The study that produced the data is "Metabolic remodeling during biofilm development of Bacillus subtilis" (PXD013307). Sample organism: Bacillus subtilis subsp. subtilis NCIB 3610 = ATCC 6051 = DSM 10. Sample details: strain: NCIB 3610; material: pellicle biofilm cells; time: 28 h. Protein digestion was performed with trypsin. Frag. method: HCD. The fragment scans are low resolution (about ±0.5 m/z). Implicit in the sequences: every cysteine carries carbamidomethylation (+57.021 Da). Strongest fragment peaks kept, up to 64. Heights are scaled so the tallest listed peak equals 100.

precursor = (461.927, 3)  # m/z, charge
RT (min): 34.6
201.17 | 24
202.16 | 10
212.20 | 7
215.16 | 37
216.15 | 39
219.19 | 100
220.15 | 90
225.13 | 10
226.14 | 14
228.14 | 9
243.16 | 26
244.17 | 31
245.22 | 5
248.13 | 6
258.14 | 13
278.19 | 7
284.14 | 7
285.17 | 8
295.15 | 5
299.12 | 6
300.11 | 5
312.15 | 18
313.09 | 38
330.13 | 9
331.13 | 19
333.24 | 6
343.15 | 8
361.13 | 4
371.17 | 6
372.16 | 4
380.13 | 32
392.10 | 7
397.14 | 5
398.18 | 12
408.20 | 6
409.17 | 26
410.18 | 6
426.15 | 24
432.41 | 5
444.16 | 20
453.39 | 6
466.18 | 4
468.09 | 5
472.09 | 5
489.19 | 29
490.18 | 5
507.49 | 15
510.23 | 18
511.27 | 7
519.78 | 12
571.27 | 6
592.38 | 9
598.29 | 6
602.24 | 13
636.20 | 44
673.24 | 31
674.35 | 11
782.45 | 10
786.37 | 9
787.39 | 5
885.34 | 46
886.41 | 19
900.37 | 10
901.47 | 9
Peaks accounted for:
| m/z | ion |
|---|---|
| 278.19 | y2 +MK |
| 392.10 | y3 +N |
| 489.19 | y4 +P |
| 602.24 | y5 +L |
| 885.34 | y8 +PAD |
| 507.49 | y9^2+ +K |
| 592.38 | y11^2+ +GI |
| 636.20 | y12^2+ +S |
| 201.17 | b2 +LS |
| 258.14 | b3 +G |
| 371.17 | b4 +I |
| 782.45 | b8 |
| 343.15 | a4 |
| 490.18 | y4 isotope |
| 886.41 | y8 isotope |
Rank 1: LSGIKPADLPNMK
Conf.: confident, 99%
Competing matches: nothing close
Formula: C61H106N16O18S; Bond coverage: 9 of 12; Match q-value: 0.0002; Protein match: Assimilatory nitrate reductase electron transfer subunit (nasB, P42433); Position in protein: 585-597; Precursor neutral mass: 1382.759 Da